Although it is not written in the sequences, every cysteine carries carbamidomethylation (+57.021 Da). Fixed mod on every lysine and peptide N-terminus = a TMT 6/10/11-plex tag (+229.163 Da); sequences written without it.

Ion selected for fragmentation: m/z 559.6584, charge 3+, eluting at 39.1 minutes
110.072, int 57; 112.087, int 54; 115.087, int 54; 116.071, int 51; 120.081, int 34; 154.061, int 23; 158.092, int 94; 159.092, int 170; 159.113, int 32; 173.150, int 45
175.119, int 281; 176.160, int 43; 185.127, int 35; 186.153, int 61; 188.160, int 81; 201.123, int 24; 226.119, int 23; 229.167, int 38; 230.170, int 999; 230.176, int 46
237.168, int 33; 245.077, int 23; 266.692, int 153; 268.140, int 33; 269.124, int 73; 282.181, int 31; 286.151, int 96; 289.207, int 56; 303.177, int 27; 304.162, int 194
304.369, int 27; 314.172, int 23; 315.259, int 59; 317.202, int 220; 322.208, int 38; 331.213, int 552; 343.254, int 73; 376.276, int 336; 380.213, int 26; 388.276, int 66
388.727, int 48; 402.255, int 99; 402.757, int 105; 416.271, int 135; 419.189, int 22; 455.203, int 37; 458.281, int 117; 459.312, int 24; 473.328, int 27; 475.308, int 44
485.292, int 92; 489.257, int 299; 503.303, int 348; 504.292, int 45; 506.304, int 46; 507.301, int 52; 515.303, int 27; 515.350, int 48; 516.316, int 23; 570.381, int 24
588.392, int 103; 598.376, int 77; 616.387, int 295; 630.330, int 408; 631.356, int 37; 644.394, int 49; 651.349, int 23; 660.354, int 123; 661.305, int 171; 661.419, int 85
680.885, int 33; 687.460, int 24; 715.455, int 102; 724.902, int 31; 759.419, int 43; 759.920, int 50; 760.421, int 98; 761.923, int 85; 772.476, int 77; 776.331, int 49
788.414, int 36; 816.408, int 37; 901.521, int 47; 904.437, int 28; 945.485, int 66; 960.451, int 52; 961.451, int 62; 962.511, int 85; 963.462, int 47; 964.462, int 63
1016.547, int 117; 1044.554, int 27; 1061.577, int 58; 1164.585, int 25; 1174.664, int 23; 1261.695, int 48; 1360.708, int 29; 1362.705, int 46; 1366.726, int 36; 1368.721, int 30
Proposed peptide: SVSLVGEDERK (0.99)
Mods: only the fixed ones
Elemental formula: C66[13C]8H127N17[15N]2O24
Theoretical neutral mass: 1675.9510 Da
Precursor error: +1.4 ppm
Share of listed intensity explained: 52%
Cleavages seen: 10 of 10
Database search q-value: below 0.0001
Source protein: Probable ATP-dependent RNA helicase DDX27 (DDX27, Q96GQ7)
Location: 532-542
Observed mass: 1675.953 Da
Order not shown by the fragments: none
Explained peaks:
* 376.276 = y1
* 266.692 = y2++
* 661.419 = y3
* 331.213 = y3++
* 388.727 = y4++
* 962.511 = y6
* 1061.577 = y7
* 1174.664 = y8
* 1261.695 = y9
* 631.356 = y9++
* 680.885 = y10++
* 317.202 = b1
* 416.271 = b2
* 503.303 = b3
* 616.387 = b4
* 715.455 = b5
* 772.476 = b6
* 901.521 = b7
* 1016.547 = b8
* 651.349 = b10++
* 515.350 = y2-NH3
* 644.394 = y3-NH3
* 322.208 = y3-H2O++
* 759.419 = y4-NH3
* 380.213 = y4-NH3++
* 945.485 = y6-NH3
* 1044.554 = y7-NH3
* 485.292 = b3-H2O
* 598.376 = b4-H2O
* 289.207 = a1
* 388.276 = a2
* 475.308 = a3
* 588.392 = a4
* 687.460 = a5
* 112.087 = immonium R-NH3
* 230.170 = tag ion

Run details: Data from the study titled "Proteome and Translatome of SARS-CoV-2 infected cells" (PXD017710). The biological source of the sample is Homo sapiens. Sample details: run type: fraction series; material: cells; fraction: 3. Protein cleavage by trypsin. Acquisition: HCD on Q Exactive HF.